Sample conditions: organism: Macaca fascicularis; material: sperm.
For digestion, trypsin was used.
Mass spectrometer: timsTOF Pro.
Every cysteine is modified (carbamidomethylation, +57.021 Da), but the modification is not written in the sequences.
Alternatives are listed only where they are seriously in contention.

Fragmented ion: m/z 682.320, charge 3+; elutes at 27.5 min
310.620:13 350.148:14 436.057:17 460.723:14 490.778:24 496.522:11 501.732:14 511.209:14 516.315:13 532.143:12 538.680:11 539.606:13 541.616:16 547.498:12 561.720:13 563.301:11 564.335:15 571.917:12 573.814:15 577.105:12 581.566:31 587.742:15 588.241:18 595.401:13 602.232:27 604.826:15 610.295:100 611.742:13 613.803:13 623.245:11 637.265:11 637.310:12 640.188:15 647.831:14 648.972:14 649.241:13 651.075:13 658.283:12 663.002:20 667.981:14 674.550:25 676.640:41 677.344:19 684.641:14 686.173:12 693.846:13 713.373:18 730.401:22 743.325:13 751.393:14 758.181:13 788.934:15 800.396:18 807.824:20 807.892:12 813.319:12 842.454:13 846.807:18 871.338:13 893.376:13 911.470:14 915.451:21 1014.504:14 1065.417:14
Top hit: no reliable match
Measured neutral mass: 2043.938 Da